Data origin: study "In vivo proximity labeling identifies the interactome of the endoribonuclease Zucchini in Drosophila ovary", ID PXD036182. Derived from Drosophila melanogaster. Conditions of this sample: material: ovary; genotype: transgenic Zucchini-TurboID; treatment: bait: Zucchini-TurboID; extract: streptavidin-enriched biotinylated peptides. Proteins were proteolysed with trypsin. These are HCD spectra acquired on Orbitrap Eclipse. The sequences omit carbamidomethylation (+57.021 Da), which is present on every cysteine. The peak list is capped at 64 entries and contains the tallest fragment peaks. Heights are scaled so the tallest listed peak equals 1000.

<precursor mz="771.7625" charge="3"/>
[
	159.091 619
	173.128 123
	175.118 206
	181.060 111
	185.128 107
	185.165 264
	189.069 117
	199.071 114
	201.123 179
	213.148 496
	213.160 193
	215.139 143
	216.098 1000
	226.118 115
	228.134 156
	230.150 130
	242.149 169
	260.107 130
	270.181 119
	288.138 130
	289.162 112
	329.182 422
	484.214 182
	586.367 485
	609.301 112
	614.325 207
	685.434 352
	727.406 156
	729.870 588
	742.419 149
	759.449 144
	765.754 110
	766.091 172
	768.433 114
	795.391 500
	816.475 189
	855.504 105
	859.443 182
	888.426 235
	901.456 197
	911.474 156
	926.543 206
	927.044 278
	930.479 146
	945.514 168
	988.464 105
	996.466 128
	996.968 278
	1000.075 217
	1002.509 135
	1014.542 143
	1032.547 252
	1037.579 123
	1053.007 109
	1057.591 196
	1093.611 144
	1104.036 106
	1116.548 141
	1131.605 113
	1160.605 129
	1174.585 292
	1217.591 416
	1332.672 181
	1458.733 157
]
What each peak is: [(175.118, "y1"), (228.134, "internal-VGA"), (242.149, "internal-GAI"), (288.138, "internal-MVG"), (586.367, "y6"), (685.434, "y7"), (765.754, "prec-H2O+++"), (766.091, "prec-NH3+++"), (816.475, "y8"), (926.543, "y17++"), (927.044, "y17++ M+1"), (945.514, "y9"), (1000.075, "y18++"), (1014.542, "y10-H2O"), (1032.547, "y10"), (1037.579, "b9-NH3"), (1057.591, "y19++"), (1160.605, "y11")]
Putative peptide: QADFPLRILVQSEMVGAIIGR
Est. probability: 99%
Chemical formula: C103H173N29O29S
Precursor mass error: -0.8 ppm
Protein: IGF-II mRNA-binding protein, isoform L (Imp, M9NF14)
Protein positions: 140-160
Protein's organism: Drosophila melanogaster
Precursor neutral mass: 2312.266 Da
Residues the ladder does not order: Q1-A2, P5-V10, G16-G20